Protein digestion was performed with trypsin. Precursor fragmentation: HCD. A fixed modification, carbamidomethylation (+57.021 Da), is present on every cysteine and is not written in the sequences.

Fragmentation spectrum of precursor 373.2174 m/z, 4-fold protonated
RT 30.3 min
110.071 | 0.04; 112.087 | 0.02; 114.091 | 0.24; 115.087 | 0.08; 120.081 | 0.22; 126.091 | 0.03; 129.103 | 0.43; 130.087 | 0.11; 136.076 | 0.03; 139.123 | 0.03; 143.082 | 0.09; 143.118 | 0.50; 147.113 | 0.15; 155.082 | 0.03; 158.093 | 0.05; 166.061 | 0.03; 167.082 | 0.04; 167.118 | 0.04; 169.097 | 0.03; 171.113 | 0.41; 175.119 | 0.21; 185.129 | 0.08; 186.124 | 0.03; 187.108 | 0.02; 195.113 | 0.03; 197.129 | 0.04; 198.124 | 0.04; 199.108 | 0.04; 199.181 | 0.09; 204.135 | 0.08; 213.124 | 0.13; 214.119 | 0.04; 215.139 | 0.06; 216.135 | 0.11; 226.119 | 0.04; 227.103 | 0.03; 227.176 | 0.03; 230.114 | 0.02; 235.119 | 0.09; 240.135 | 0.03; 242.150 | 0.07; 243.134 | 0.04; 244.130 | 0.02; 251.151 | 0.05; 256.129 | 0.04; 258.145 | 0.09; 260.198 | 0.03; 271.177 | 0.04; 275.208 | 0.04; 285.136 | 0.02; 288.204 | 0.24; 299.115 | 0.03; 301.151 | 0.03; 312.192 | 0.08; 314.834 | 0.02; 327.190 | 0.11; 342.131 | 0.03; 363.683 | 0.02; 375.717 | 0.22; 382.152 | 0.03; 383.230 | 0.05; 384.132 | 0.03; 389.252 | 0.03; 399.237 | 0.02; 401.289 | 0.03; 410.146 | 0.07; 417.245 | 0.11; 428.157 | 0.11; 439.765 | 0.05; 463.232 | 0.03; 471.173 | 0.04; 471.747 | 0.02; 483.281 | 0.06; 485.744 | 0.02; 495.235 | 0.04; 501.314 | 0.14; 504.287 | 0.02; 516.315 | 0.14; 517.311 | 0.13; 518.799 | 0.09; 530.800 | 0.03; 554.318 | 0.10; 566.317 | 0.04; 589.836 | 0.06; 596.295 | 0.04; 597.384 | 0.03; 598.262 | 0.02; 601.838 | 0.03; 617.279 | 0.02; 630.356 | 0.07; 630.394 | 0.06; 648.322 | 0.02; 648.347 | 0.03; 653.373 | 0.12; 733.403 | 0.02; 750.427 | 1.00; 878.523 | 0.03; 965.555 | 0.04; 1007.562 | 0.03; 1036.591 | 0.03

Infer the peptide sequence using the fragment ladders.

Neutral precursor mass: 1488.840 Da, from m/z 373.2174 at charge 4+.

y ions read from the C-terminal end; the starting point is water plus a proton (19.018):
y1 175.119: +156.101 = R
y2 288.204: +113.085 = L/I
y3 417.245: +129.041 = E
y4 516.315: +99.070 = V
y5 653.373: +137.058 = H
y6 750.427: +97.054 = P
y7 878.523: +128.096 = K
y8 965.555: +87.032 = S
y9 1036.591: +71.036 = A
What is left from the last y ion to MH+: 453.26 = residues not identified by this step

Here is the b series, read from the N-terminus and starting from a proton (1.007):
b ion 213.124: +212.117 = residues not identified by this step
b ion 312.192: +99.068 = V
b ion 383.230: +71.038 = A

Given the precursor mass, the b ion at 383.230 and the y ion at 1036.591 break bonds that are 71.03 apart: A

Putting the steps together: [212.117 Da]VAAASKPHVELR. This is not a full sequence. Each L may be isoleucine.

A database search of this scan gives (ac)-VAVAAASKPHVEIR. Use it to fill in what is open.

212.117 Da is (ac)-VA, whose residues add up to 212.116.
The peptide's calculated mass is 1488.841 Da.

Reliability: 0.99
Annotation: Imm-H = 110.071, Imm-R-NH3 = 112.087, a1 = 114.091, internal-AA-CO = 115.087, internal-AA = 143.082, internal-AV-CO = 143.118, y1-NH3 = 158.093, internal-AV = 171.113, y1 = 175.119, a2 = 185.129, b2-H2O = 195.113, internal-SK-H2O = 198.124, b2 = 213.124, internal-AAA = 214.119, internal-EI-CO = 215.139, internal-SK = 216.135, internal-AAS = 230.114, internal-PH = 235.119, internal-AVA = 242.150, internal-EI = 243.134, y2-NH3 = 271.177, y2 = 288.204, internal-AAAS = 301.151, b3 = 312.192, y5 2+ = 327.190, y6 2+ = 375.717, b4 = 383.230, y3-H2O = 399.237, y3 = 417.245, y7 2+ = 439.765, internal-PHVE = 463.232, y8 2+ = 483.281, y4 = 516.315, y9 2+ = 518.799, y10 2+ = 554.318, y11 2+ = 589.836, y5 = 653.373, y6-NH3 = 733.403, y6 = 750.427, y7 = 878.523, y8 = 965.555, y9 = 1036.591